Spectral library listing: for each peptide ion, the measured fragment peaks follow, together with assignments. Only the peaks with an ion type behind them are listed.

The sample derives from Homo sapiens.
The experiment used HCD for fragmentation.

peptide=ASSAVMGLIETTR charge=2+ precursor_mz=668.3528
131.08;5.8 = a2 | 141.07;3.2 = b2-H2O | 143.12;3.3 = internal-AV-CO | 159.08;15.2 = b2 | 171.11;3.4 = internal-AV | 175.12;12.4 = y1 | 215.14;3.4 = internal-IE-CO | 228.10;24.3 = b3-H2O |
240.13;6.3 = internal-SAV-H2O | 243.13;4.0 = internal-IE | 246.11;8.1 = b3 | 258.15;10.3 = internal-SAV | 289.15;3.2 = a4 | 299.14;30.1 = b4-H2O | 317.15;14.6 = b4 | 345.18;3.2 = internal-SSAV |
377.21;9.4 = y3 | 388.22;4.6 = a5 | 398.20;4.9 = b5-H2O | 416.21;6.8 = b5 | 506.26;13.2 = y4 | 619.34;17.7 = y5 | 732.43;10.2 = y6 | 789.45;79.4 = y7 |
920.49;100.0 = y8 | 1019.56;36.8 = y9 | 1090.59;7.5 = y10 | 1177.63;5.3 = y11
How sure: very strong

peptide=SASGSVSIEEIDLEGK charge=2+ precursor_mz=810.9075
129.10;33.0 = y1-H2O | 130.09;18.0 = y1-NH3 | 131.08;27.7 = a2 | 147.11;40.4 = y1 | 159.08;30.2 = b2 | 173.13;8.9 = internal-SI-CO | 201.12;5.0 = internal-SI | 204.14;30.0 = y2 |
214.08;9.3 = internal-SGS-H2O | 228.10;5.2 = b3-H2O | 232.09;14.6 = internal-SGS | 246.11;9.0 = b3 | 285.12;15.0 = b4-H2O | 315.17;11.2 = y3-H2O | 333.18;13.2 = y3 | 372.15;21.1 = b5-H2O |
390.17;8.2 = b5 | 446.26;20.2 = y4 | 471.22;15.6 = b6-H2O | 561.29;30.6 = y5 | 674.38;19.4 = y6 | 803.43;17.8 = y7 | 932.46;58.5 = y8 | 1045.54;28.4 = y9 |
1114.58;8.1 = y10-H2O | 1132.58;100.0 = y10 | 1231.66;23.6 = y11 | 1318.67;11.0 = y12 | 1375.68;14.6 = y13 | 1462.72;8.9 = y14
How sure: very strong